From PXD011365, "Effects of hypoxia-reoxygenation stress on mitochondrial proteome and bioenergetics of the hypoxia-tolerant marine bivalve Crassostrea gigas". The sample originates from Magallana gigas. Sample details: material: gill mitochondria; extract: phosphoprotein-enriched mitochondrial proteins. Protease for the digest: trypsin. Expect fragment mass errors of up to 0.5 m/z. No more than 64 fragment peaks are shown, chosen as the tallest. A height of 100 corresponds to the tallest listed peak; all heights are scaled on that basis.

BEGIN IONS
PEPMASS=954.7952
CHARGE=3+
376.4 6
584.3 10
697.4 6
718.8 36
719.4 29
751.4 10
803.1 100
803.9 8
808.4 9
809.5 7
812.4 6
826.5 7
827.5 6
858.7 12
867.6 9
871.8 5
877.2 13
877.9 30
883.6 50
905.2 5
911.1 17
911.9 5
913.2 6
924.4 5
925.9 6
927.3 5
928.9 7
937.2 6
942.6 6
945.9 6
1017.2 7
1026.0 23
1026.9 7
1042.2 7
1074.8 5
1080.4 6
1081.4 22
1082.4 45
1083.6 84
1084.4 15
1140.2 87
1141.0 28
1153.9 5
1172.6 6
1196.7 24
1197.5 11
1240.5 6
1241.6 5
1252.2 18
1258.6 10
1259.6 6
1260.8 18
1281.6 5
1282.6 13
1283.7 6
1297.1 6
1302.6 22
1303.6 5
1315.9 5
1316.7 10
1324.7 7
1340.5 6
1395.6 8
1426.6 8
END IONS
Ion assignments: 1282.6 = y12+, 718.8 = y14++, 803.1 = y16++, 867.6 = y17++, 1026.0 = y20++, 1083.6 = y21++, 1140.2 = y22++, 1196.7 = y23++, 1260.8 = y24++, 1324.7 = y25++, 883.6 = y25+++, 584.3 = b5+, 697.4 = b6+, 812.4 = b7+, 927.3 = b8+, 1426.6 = b13+, 1080.4 = b20++, 1172.6 = b22++, 1240.5 = b11-H2O+, 911.1 = y18++ or b17-H2O++, 1258.6 = b11+ or b24++, 1283.7 = y12+ isotope
Top candidate: TIQQILDDDSEPAPGEEHLAALTAGDR
Confidence: 99%
PTMs: none
Formula: C120H192N34O47
Matched intensity: 55%
Bonds covered: 13 of 26
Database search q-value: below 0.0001